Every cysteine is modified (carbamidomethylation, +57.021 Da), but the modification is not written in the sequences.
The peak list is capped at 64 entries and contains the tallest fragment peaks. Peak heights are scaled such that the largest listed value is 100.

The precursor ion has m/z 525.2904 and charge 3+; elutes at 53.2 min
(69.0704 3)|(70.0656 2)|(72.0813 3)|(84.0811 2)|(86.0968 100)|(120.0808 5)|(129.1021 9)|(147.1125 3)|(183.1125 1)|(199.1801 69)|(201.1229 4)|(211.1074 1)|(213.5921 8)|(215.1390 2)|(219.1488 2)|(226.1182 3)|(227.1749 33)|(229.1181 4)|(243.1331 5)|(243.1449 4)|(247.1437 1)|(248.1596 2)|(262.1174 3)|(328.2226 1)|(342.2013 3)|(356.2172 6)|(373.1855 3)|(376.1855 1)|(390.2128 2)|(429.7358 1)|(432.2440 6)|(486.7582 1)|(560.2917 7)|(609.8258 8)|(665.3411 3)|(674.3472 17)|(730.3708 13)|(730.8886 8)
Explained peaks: imm P = 70.0656 | imm V = 72.0813 | imm K-NH3 = 84.0811 | imm L/I = 86.0968 | imm F = 120.0808 | y1-H2O = 129.1021 | y1 = 147.1125 | a2 = 199.1801 | internal-EV-CO = 201.1229 | internal-EV-H2O = 211.1074 | internal-LE-CO = 215.1390 | internal-VF-CO = 219.1488 | b2 = 227.1749 | internal-EV = 229.1181 | internal-LE = 243.1331 | internal-NK = 243.1449 | internal-VF = 247.1437 | y2 = 248.1596 | internal-FN = 262.1174 | a3 = 328.2226 | internal-LEV = 342.2013 | b3 = 356.2172 | internal-EVF = 376.1855 | internal-FNK = 390.2128 | y8++ = 429.7358 | y4 = 432.2440 | y9++ = 486.7582 | y10++ = 560.2917 | y11++ = 609.8258 | y12-H2O++ = 665.3411 | y12++ = 674.3472 | y7 = 730.3708 | y13++ = 730.8886
Peptide candidates: {"ILEVFNKPSNPSTK": "99%"}
Modifications: none | Chemical formula: C71H116N18O22 | Monoisotopic mass: 1572.8512 Da | Precursor mass error: -1.1 ppm | Share of listed intensity explained: 95% | Cleavages seen: 10 of 13 | From protein: Aminopeptidase 2 (CNAG_04009, J9VLP9) | Species: Cryptococcus neoformans | Precursor neutral mass: 1572.849 Da

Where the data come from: Organism(s): Cryptococcus neoformans VNI. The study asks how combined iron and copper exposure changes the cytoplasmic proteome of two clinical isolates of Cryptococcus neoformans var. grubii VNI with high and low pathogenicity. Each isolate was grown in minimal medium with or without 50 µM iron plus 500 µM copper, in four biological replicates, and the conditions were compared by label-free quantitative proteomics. Proteins were proteolysed with trypsin. Instrument used: Q Exactive HF.